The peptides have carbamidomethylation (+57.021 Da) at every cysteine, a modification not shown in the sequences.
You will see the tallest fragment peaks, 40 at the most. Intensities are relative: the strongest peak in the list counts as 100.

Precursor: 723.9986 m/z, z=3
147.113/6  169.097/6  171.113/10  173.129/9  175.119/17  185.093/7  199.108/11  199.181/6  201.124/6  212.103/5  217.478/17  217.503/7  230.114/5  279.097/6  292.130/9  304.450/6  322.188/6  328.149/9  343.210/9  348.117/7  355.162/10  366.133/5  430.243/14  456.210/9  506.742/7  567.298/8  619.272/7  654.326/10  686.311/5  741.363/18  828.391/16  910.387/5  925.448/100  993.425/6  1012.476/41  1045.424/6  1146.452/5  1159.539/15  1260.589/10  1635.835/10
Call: TPEQYYQTFSPSSSHSPAR
Estimated probability: 99%
Could also be: none
Modifications: none; Elemental formula: C95H136N26O33; Calculated mass: 2168.9763 Da; Mass error: -1.1 ppm; Matched intensity: 78%; Bond coverage: 15 of 18; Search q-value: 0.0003; Protein's organism: Homo sapiens; Precursor neutral mass: 2168.974 Da
Annotated peaks:
y1	175.119
y3	343.210
y4	430.243
y5	567.298
y6	654.326
y7	741.363
y8	828.391
y9	925.448
y10	1012.476
y10^2	506.742
y11	1159.539
y12	1260.589
b2	199.108
b3	328.149
b4	456.210
b5	619.272
b7	910.387
y13-NH3^2	686.311
b8-H2O	993.425
a2	171.113
int(PA)	169.097
int(SP)	185.093
int(QT-H2O)	212.103
int(QT)	230.114
int(QY)	292.130
int(PEQ)	355.162

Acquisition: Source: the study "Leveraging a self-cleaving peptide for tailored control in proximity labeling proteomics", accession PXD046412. Organism of origin: Homo sapiens. Sample conditions: material: cells; extract: streptavidin pull-down of biotinylated proteins. Proteins were proteolysed with trypsin. For these measurements the instrument was Q Exactive HF. Fragment peaks have been charge-reduced to 1+ wherever their charge could be determined.